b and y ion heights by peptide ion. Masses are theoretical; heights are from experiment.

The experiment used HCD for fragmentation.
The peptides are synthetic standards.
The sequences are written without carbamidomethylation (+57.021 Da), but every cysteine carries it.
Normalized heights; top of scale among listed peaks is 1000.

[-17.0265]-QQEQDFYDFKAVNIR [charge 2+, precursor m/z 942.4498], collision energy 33
175.119 (360) = y1
240.098 (1000) = b2
288.203 (130) = y2
369.140 (510) = b3
402.246 (450) = y3
424.261 (70) = y7^2
481.775 (50) = y8^2
497.199 (200) = b4
501.314 (410) = y4
563.306 (110) = y9^2
572.352 (990) = y5
612.226 (870) = b5
636.840 (190) = y10^2
694.354 (70) = y11^2
700.446 (510) = y6
758.383 (50) = y12^2
759.294 (110) = b6
847.515 (950) = y7
962.542 (800) = y8
1125.605 (720) = y9
1272.674 (350) = y10
1383.585 (30) = b11
1387.700 (310) = y11
1515.759 (60) = y12

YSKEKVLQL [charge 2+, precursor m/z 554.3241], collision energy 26
132.102 (90) = y1
251.103 (250) = b2
260.160 (360) = y2
373.245 (120) = y3
379.198 (60) = b3
424.747 (60) = b7^2
429.276 (590) = y7^2
472.792 (520) = y8^2
488.777 (1000) = b8^2
508.240 (130) = b4
600.408 (130) = y5
636.335 (90) = b5
729.451 (370) = y6
735.404 (240) = b6
848.488 (490) = b7
857.545 (340) = y7
944.578 (210) = y8
976.546 (90) = b8

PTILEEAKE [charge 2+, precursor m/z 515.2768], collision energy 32
148.060 (220) = y1
199.108 (1000) = b2
276.155 (640) = y2
312.192 (410) = b3
347.193 (620) = y3
425.276 (180) = b4
476.235 (360) = y4
554.318 (180) = b5
605.278 (570) = y5
683.361 (210) = b6
718.362 (970) = y6
754.398 (140) = b7
831.446 (970) = y7
932.494 (910) = y8

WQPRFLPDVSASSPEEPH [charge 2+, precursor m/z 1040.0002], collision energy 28
156.077 (170) = y1
253.130 (1000) = y2
315.145 (50) = b2
382.172 (70) = y3
568.299 (20) = b4
608.267 (230) = y5
695.299 (60) = y6
715.367 (20) = b5
782.332 (40) = y7
828.452 (100) = b6
853.369 (20) = y8
882.931 (110) = y16^2
913.939 (30) = b16^2
940.401 (40) = y9
962.465 (10) = b17^2
1139.600 (50) = b9
1226.632 (20) = b10
1251.549 (60) = y12
1297.669 (30) = b11
1384.701 (40) = b12
1471.733 (100) = b13
1697.828 (40) = b15
1764.855 (10) = y16
1826.871 (170) = b16

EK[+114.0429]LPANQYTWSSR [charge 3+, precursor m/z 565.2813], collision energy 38
175.119 (340) = y1
262.151 (120) = y2
349.183 (410) = y3
372.188 (130) = b2
485.272 (230) = b3
535.262 (550) = y4
636.310 (1000) = y5
653.362 (140) = b5
767.405 (100) = b6
799.373 (540) = y6
927.432 (100) = y7

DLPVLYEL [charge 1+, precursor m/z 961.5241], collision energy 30
229.118 (140) = b2
261.145 (90) = y2
326.171 (770) = b3
424.208 (80) = y3
425.239 (1000) = b4
537.292 (50) = y4
538.324 (460) = b5
701.387 (120) = b6
733.413 (260) = y6
830.429 (50) = b7

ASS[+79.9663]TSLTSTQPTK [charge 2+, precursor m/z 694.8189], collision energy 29
147.113 (90) = y1
159.076 (90) = b2
248.160 (60) = y2
326.075 (50) = b3
345.213 (650) = y3
438.245 (20) = y8^2
473.272 (60) = y4
514.154 (30) = b5
574.320 (110) = y5
659.300 (20) = y12^2
661.352 (490) = y6
728.286 (20) = b7
762.399 (1000) = y7
875.483 (460) = y8
962.515 (480) = y9
1063.563 (160) = y10
1230.561 (40) = y11

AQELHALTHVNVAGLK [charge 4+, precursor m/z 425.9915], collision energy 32
147.113 (820) = y1
200.103 (360) = b2
260.197 (190) = y2
290.148 (20) = b5^2
317.218 (390) = y3
329.146 (60) = b3
350.721 (20) = y7^2
388.255 (470) = y4
405.547 (20) = b11^3
419.251 (400) = y8^2
420.579 (370) = y12^3
458.273 (90) = y13^3
462.249 (20) = b13^3
469.775 (270) = y9^2
487.324 (280) = y5
501.262 (200) = b9^2
526.317 (130) = y10^2
550.796 (60) = b10^2
561.835 (400) = y11^2
579.289 (60) = b5
601.367 (1000) = y6
607.817 (140) = b11^2
630.365 (280) = y12^2
650.326 (40) = b6
657.352 (40) = b12^2
686.907 (40) = y13^2
700.435 (620) = y7
751.428 (20) = y14^2
837.494 (160) = y8
864.457 (80) = b8
938.542 (130) = y9
1001.516 (20) = b9
1051.626 (60) = y10
1122.663 (50) = y11

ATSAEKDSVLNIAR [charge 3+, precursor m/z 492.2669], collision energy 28
173.092 (210) = b2
175.119 (60) = y1
246.156 (130) = y2
293.687 (70) = y5^2
359.240 (160) = y3
473.283 (580) = y4
508.298 (120) = y9^2
572.820 (80) = y10^2
586.367 (410) = y5
608.338 (220) = y11^2
651.854 (1000) = y12^2
685.436 (40) = y6
702.378 (120) = y13^2
703.326 (10) = b7
790.358 (150) = b8
887.495 (140) = y8
889.426 (160) = b9
1002.510 (10) = b10
1015.589 (20) = y9

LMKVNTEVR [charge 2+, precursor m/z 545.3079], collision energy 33
175.119 (210) = y1
245.132 (100) = b2
274.187 (270) = y2
373.227 (50) = b3
403.230 (30) = y3
423.246 (1000) = y7^2
472.295 (110) = b4
488.766 (400) = y8^2
504.278 (110) = y4
586.338 (20) = b5
618.321 (710) = y5
717.389 (990) = y6
816.428 (30) = b7
845.484 (730) = y7
976.524 (100) = y8

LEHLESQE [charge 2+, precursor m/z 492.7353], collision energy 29
148.060 (920) = y1
243.134 (50) = b2
311.663 (120) = b5^2
355.179 (60) = b6^2
380.193 (700) = b3
493.277 (460) = b4
622.320 (1000) = b5
709.352 (550) = b6
837.410 (390) = b7